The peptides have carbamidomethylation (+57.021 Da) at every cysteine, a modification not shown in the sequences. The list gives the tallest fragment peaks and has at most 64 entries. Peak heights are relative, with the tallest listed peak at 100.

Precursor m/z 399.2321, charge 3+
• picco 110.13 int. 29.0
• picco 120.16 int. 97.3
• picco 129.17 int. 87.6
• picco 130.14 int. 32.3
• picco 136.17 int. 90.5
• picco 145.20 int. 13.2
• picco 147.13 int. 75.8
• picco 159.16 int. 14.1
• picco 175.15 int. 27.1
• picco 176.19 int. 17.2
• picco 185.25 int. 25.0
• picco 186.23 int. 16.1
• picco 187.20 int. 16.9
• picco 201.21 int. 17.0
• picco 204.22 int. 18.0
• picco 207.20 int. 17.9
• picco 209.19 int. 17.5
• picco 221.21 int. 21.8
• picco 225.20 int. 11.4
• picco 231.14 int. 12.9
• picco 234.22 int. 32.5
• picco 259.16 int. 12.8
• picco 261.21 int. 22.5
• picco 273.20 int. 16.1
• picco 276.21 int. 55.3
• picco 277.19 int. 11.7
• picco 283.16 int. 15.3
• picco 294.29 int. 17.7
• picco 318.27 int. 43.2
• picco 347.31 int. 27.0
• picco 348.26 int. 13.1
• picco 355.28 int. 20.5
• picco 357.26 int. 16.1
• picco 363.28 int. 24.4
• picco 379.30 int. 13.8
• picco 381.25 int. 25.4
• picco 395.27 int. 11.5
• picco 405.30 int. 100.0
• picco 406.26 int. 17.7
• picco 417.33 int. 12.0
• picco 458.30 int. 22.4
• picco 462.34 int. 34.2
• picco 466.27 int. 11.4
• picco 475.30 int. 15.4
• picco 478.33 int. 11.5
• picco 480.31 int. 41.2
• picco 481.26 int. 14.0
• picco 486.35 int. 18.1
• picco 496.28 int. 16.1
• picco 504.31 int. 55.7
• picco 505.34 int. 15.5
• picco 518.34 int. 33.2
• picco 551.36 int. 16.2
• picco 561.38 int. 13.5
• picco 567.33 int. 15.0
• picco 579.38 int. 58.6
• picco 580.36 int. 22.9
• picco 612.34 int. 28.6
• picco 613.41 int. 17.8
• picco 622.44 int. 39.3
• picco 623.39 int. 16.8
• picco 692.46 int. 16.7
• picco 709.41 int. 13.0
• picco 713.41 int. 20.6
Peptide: GVHSVVIVSGGGK
Confidence in the match: 99%
Modified residues: none
Molecular formula: C52H90N16O16
Mass error: +2.0 ppm
Backbone bonds with an ion: 10 of 12
From protein: 3-hydroxypropionate--CoA ligase [ADP-forming] (Nmar_1309, A9A2G6)
Residues the ladder does not order: G1-H3
Peaks accounted for:
• picco 110.13 int. 29.0 immonium H
• picco 120.16 int. 97.3 unknown
• picco 129.17 int. 87.6 a2 or y1-H2O
• picco 130.14 int. 32.3 unknown
• picco 136.17 int. 90.5 unknown
• picco 145.20 int. 13.2 unknown
• picco 147.13 int. 75.8 y1
• picco 159.16 int. 14.1 unknown
• picco 175.15 int. 27.1 unknown
• picco 176.19 int. 17.2 unknown
• picco 185.25 int. 25.0 unknown
• picco 186.23 int. 16.1 unknown
• picco 187.20 int. 16.9 y2-NH3
• picco 201.21 int. 17.0 unknown
• picco 204.22 int. 18.0 y2
• picco 207.20 int. 17.9 unknown
• picco 209.19 int. 17.5 unknown
• picco 221.21 int. 21.8 unknown
• picco 225.20 int. 11.4 unknown
• picco 231.14 int. 12.9 unknown
• picco 234.22 int. 32.5 unknown
• picco 259.16 int. 12.8 unknown
• picco 261.21 int. 22.5 y3
• picco 273.20 int. 16.1 unknown
• picco 276.21 int. 55.3 b3-H2O
• picco 277.19 int. 11.7 unknown
• picco 283.16 int. 15.3 unknown
• picco 294.29 int. 17.7 b3
• picco 318.27 int. 43.2 y4
• picco 347.31 int. 27.0 unknown
• picco 348.26 int. 13.1 unknown
• picco 355.28 int. 20.5 unknown
• picco 357.26 int. 16.1 unknown
• picco 363.28 int. 24.4 unknown
• picco 379.30 int. 13.8 unknown
• picco 381.25 int. 25.4 b4
• picco 395.27 int. 11.5 unknown
• picco 405.30 int. 100.0 y5
• picco 406.26 int. 17.7 y5 isotope
• picco 417.33 int. 12.0 unknown
• picco 458.30 int. 22.4 unknown
• picco 462.34 int. 34.2 b5-H2O
• picco 466.27 int. 11.4 unknown
• picco 475.30 int. 15.4 unknown
• picco 478.33 int. 11.5 unknown
• picco 480.31 int. 41.2 b5
• picco 481.26 int. 14.0 b5 isotope
• picco 486.35 int. 18.1 unknown
• picco 496.28 int. 16.1 unknown
• picco 504.31 int. 55.7 y6
• picco 505.34 int. 15.5 y6 isotope
• picco 518.34 int. 33.2 unknown
• picco 551.36 int. 16.2 unknown
• picco 561.38 int. 13.5 unknown
• picco 567.33 int. 15.0 unknown
• picco 579.38 int. 58.6 b6
• picco 580.36 int. 22.9 b6 isotope
• picco 612.34 int. 28.6 unknown
• picco 613.41 int. 17.8 unknown
• picco 622.44 int. 39.3 unknown
• picco 623.39 int. 16.8 unknown
• picco 692.46 int. 16.7 b7
• picco 709.41 int. 13.0 unknown
• picco 713.41 int. 20.6 unknown

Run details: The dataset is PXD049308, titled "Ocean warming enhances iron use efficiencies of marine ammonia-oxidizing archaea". Sample source (organism): Nitrosopumilus maritimus SCM1. Sample conditions: strain: SCM1; material: whole cells; medium: trace metal clean medium with 1 mM ammonia. Protease for the digest: trypsin. The peptides were measured on Orbitrap Fusion. Fragment masses are of low resolution, good to about 0.5 m/z.